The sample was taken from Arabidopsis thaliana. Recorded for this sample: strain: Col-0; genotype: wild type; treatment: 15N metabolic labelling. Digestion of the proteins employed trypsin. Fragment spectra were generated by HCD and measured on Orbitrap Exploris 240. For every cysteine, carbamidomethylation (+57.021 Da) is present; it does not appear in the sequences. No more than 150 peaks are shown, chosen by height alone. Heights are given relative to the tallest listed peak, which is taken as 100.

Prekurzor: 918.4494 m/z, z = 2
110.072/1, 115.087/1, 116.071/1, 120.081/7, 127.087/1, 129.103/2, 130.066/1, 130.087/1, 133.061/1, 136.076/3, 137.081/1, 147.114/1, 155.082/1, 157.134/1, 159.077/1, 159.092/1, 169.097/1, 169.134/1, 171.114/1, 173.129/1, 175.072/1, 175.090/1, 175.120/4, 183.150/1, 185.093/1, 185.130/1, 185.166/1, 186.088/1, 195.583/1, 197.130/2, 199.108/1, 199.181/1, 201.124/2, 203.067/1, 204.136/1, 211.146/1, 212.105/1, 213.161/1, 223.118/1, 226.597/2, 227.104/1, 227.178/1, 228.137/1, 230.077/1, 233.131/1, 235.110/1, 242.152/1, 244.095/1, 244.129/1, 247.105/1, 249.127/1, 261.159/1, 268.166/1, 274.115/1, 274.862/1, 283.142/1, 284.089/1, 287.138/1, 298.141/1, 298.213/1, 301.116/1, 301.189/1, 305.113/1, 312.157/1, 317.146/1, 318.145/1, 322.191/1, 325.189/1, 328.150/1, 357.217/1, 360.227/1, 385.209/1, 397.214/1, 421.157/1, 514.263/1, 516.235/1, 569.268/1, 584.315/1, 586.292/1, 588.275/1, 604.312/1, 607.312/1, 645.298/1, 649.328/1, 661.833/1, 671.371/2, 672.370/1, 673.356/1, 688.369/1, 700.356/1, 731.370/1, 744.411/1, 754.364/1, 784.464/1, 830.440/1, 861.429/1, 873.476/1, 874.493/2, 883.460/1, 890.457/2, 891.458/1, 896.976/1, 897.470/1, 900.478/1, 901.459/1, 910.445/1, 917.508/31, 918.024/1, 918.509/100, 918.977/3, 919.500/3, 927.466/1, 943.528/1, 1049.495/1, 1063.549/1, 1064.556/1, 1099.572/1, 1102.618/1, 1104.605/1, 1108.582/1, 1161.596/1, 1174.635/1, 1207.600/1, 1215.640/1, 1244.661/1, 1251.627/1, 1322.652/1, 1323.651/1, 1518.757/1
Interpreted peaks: 110.072 (imm(H)) | 120.081 (imm(F)) | 127.087 (a2) | 133.061 (y1) | 155.082 (b2) | 230.077 (y2-NH3) | 247.105 (y2) | 268.166 (b3) | 301.116 (y3-NH3) | 312.157 (int DPV) | 318.145 (y3) | 322.191 (int HIA) | 397.214 (b4) | 514.263 (y5) | 604.312 (b11++) | 607.312 (b6-NH3) | 661.833 (b12++) | 1207.600 (b11) | 1322.652 (b12) | 1323.651 (b12 13C) | 1518.757 (b14)
Plausible peptides:
1. GPIENLFDHIADPVANN - 50%
2. GPIENLFDHLADPVANN - 50%
The I/L forms fit the peaks equally well.